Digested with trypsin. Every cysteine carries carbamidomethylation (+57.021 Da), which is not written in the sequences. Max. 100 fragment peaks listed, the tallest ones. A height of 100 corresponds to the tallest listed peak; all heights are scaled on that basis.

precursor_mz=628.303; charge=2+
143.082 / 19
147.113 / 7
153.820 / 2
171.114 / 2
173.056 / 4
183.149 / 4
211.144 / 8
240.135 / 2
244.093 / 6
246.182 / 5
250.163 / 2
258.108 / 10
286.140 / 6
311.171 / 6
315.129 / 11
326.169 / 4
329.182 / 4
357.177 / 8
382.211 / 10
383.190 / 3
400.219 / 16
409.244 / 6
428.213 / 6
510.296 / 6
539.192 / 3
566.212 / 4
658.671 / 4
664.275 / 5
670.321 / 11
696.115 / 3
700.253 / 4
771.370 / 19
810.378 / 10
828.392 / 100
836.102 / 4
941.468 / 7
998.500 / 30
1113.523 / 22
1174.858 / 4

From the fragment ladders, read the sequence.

Converting the precursor at m/z 628.303 (2+) to neutral mass gives 1254.591 Da.

y ions: C-terminus first, starting mass water plus a proton (19.018):
y1 147.113: +128.095 = K
y2 246.182: +99.069 = V
y3 409.244: +163.062 = Y
y4 510.296: +101.052 = T
y5 670.321: +160.025 = C(+57.02)
y6 771.370: +101.049 = T
y7 828.392: +57.022 = G
y8 941.468: +113.076 = L/I
y9 998.500: +57.032 = G
y10 1113.523: +115.023 = D
Delta mass, final y ion to intact peptide (MH+): 142.08 = a gap consistent with A + A

Starting from a proton (1.007), the b series reads from the N-terminus:
b2 143.082: +142.075 = a gap consistent with A + A
b3 258.108: +115.026 = D
b4 315.129: +57.021 = G
b5 428.213: +113.084 = L/I

Together the steps give [142.075]DGLGTCTYVK, with each open stretch written as its mass. I and L are not distinguished.

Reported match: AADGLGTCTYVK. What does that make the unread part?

142.075: AA, 142.074 by calculation
The peptide's calculated mass is 1254.591 Da.

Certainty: 0.99
Ion assignments: 147.113: y1 | 246.182: y2 | 409.244: y3 | 510.296: y4 | 670.321: y5 | 771.370: y6 | 828.392: y7 | 941.468: y8 | 998.500: y9 | 1113.523: y10 | 143.082: b2 | 258.108: b3 | 315.129: b4 | 428.213: b5 | 810.378: y7-18 | 400.219: a5 | 171.114: int(GL) | 173.056: int(DG) | 244.093: int(ADG) | 286.140: int(DGL) | 329.182: int(GLGT) | 357.177: int(ADGL)